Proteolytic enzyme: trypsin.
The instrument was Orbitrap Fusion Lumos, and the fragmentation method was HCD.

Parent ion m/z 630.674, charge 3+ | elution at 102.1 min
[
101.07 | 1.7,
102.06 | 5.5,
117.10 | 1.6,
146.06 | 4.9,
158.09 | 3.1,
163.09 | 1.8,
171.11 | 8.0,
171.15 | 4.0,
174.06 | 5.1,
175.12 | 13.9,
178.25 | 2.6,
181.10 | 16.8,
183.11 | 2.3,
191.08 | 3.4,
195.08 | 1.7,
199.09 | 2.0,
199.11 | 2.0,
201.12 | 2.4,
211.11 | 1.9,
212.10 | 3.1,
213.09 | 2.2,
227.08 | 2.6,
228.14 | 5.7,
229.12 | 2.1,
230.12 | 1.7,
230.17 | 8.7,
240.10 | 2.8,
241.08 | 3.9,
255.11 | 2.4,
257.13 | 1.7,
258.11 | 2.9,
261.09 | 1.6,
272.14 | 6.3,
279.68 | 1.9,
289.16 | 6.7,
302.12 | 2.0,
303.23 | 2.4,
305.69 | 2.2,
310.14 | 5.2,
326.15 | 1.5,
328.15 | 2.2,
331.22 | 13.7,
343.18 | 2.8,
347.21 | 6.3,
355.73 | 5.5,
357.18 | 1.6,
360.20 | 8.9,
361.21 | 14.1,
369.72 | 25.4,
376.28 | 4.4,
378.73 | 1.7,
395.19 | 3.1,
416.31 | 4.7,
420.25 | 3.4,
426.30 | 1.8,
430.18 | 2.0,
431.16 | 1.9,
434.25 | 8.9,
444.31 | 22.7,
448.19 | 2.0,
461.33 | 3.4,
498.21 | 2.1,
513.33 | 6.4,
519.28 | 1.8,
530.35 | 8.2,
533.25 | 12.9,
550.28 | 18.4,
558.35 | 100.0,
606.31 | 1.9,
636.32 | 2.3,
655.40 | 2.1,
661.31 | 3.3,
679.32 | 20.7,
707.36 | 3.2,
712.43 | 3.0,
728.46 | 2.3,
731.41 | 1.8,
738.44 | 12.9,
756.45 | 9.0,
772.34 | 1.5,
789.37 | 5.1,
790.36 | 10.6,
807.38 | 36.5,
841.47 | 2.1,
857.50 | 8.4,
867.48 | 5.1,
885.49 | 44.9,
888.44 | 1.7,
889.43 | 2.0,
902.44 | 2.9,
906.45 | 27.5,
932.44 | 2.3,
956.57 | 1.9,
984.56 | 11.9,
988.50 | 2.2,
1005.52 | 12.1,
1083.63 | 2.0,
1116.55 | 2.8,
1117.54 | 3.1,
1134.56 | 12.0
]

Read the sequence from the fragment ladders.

Neutral mass 1889.000 Da (precursor m/z 630.674, 3+).

The y ladder begins at 19.018 (water plus a proton) and is read from the C-terminus:
y1 175.12: +156.10 = R
y2 289.16: +114.04 = N
y3 360.20: +71.04 = A
y4 550.28: +190.08 = W(+3.99)
y5 679.32: +129.04 = E
y6 807.38: +128.06 = Q
y7 906.45: +99.07 = V
y8 1005.52: +99.07 = V
y9 1134.56: +129.04 = E
Step from the final y ion to the whole peptide (MH+): 755.45 = a stretch that the mass alone does not identify

b-ion series, N-terminus onward, starting at 1.007 (a proton):
b1 331.22: +330.21 = T with the terminal +229.16
b2 444.31: +113.09 = L/I
b3 558.35: +114.04 = N
b4 655.40: +97.05 = P
b5 756.45: +101.05 = T
b6 885.49: +129.04 = E
b7 984.56: +99.07 = V
b8 1083.63: +99.07 = V

Sequence matched: (tmt)-TLNPTEVVQEW(kyn)ANR (theoretical mass 1888.985 Da). These steps cannot tell L from I.

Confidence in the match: 90%
Ion assignments:
558.35,b3
885.49,b6
807.38,y6
906.45,y7
444.31,b2
679.32,y5
550.28,y4
181.10,internal PT-H2O
175.12,y1
331.22,b1
533.25,y4-NH3
738.44,b5-H2O
1005.52,y8
1134.56,y9
984.56,b7
790.36,y6-NH3
756.45,b5
360.20,y3
230.17,cleaved tag
857.50,a6
530.35,a3
171.11,internal PT-CO
289.16,y2
272.14,y2-NH3
228.14,internal LN
102.06,immonium E
310.14,internal PTE-H2O
789.37,y6-H2O
867.48,b6-H2O
416.31,a2
661.31,y5-H2O
158.09,y1-NH3
1117.54,y9-NH3
212.10,internal NP
395.19,y6-H2O²⁺
258.11,internal QE
1116.55,y9-H2O
343.18,y3-NH3
240.10,internal QE-H2O
201.12,internal EV-CO
303.23,a1
728.46,a5
328.15,internal PTE
988.50,y8-NH3
229.12,internal EV
655.40,b4
430.18,internal QEW(kyn)-H2O
448.19,internal QEW(kyn)
889.43,y7-NH3
199.11,internal PT
1083.63,b8
211.11,internal EV-H2O
956.57,a7
426.30,b2-H2O
230.12,internal QE-CO
888.44,y7-H2O
101.07,immonium Q
357.18,internal VQE